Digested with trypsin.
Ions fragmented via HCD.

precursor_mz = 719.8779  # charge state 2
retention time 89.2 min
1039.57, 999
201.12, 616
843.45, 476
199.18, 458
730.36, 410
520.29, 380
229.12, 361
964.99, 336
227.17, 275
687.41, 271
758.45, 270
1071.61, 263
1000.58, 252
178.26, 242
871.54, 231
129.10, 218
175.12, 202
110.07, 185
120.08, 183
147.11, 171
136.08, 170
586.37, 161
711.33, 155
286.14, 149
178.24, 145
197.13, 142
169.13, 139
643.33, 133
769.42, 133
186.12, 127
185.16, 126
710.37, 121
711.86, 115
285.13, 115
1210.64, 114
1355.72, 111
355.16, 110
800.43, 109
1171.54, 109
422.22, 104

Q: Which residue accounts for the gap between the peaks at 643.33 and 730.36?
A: Here the gap is 87.03, a match for serine (S) with its residue mass of 87.03.

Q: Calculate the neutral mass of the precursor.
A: The calculation (m/z − 1.00728) × 2 returns 1437.741 Da.

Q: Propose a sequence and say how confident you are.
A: DLGNPVLSMHSIR
Probability correct: 0.99

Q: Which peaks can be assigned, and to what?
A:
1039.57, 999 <y9>
201.12, 616 <a2>
843.45, 476 <y7>
199.18, 458 <?>
730.36, 410 <y6>
520.29, 380 <y9^2+>
229.12, 361 <b2>
964.99, 336 <?>
227.17, 275 <?>
687.41, 271 <?>
758.45, 270 <?>
1071.61, 263 <?>
1000.58, 252 <?>
178.26, 242 <?>
871.54, 231 <?>
129.10, 218 <?>
175.12, 202 <y1>
110.07, 185 <imm(H)>
120.08, 183 <?>
147.11, 171 <?>
136.08, 170 <?>
586.37, 161 <?>
711.33, 155 <?>
286.14, 149 <b3>
178.24, 145 <?>
197.13, 142 <internal PV>
169.13, 139 <internal PV-CO>
643.33, 133 <y5>
769.42, 133 <?>
186.12, 127 <?>
185.16, 126 <?>
710.37, 121 <?>
711.86, 115 <?>
285.13, 115 <?>
1210.64, 114 <y11>
1355.72, 111 <?>
355.16, 110 <?>
800.43, 109 <?>
1171.54, 109 <?>
422.22, 104 <y7^2+>

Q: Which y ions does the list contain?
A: y1, y5, y6, y7, y9 and y11.

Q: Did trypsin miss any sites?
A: Zero.